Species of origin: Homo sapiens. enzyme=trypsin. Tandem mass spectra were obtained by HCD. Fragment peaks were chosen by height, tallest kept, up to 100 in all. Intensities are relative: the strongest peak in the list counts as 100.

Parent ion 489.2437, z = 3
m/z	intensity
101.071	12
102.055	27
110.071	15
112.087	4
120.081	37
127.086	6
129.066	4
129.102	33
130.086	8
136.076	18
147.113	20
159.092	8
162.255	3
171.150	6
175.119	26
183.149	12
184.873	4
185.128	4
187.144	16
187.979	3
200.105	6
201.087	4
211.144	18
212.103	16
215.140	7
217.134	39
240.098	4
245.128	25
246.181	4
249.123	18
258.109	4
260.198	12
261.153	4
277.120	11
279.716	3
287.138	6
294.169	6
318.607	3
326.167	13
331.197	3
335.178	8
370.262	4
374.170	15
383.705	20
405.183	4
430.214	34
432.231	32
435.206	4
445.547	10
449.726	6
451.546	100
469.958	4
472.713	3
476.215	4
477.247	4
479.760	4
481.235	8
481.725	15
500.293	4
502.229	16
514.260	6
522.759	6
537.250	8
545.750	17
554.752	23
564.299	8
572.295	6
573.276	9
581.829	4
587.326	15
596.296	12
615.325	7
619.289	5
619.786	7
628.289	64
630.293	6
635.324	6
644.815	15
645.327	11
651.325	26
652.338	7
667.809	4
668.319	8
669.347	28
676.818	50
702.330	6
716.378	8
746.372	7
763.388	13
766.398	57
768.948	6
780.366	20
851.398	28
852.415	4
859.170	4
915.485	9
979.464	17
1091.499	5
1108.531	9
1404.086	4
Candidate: LPFEQAESNM(ox)KR
Confidence: 99%
Mods: oxidation on M10
Elemental formula: C62H100N18O21S
Precursor error: +4.2 ppm
Taxon: Homo sapiens
Observed mass: 1464.709 Da
Residues whose order the peaks leave open: N9-K11
Matched peaks: y1 +R 175.12; y4 +NM(ox)K 564.30; y5 +S 651.33; y5++ 326.17; y6 +E 780.37; y7 +A 851.40; y8 +Q 979.46; y9++ +E 554.75; y10++ +F 628.29; y11++ +P 676.82; y11+++ 451.55; b2 +LP 211.14; y4-CH4SO 500.29; y5-CH4SO 587.33; y5-CH4SO++ 294.17; y8-H2O++ 481.24; y8-NH3++ 481.73; y9-CH4SO++ 522.76; y9-H2O++ 545.75; y10-CH4SO++ 596.30; y10-H2O++ 619.29; y10-NH3++ 619.79; y11-CH4SO++ 644.82; y11-H2O++ 667.81; a2 183.15; PFE internal 374.17; FEQA internal 476.22; PFEQ internal 502.23; imm Q 101.07; imm E 102.06; imm R-NH3 112.09; imm F 120.08